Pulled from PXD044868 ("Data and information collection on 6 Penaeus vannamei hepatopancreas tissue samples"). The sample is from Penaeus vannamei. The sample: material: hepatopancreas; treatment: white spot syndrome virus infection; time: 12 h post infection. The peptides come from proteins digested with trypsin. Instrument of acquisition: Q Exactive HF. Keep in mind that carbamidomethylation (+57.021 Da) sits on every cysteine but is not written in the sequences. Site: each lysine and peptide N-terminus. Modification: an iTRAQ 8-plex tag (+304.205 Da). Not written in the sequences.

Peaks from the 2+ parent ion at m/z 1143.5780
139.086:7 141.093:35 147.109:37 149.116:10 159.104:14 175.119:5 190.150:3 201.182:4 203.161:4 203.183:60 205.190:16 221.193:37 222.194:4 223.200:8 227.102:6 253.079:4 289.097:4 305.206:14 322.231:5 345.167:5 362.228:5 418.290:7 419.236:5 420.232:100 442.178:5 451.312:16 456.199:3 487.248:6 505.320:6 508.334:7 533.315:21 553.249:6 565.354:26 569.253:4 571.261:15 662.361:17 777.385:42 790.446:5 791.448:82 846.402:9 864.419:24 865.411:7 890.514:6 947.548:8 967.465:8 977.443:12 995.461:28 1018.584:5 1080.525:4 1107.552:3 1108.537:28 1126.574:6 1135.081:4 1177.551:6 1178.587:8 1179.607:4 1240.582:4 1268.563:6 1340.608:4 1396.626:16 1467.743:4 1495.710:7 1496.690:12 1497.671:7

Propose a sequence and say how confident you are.
DIEDSMICAGVPEGGK
Confidence: 99%

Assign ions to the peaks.
int PE 227.10
b1 420.23
y1 451.31
a2 505.32
y2 508.33
b2 533.32
y3 565.35
b3 662.36
b4 777.39
y5 791.45
b5-H2O 846.40
b5 864.42
y6 890.51
y7 947.55
a6 967.47
b6-H2O 977.44
b6 995.46
y8 1018.58
b7 1108.54
y9 1178.59
b8 1268.56
b10 1396.63
b11 1495.71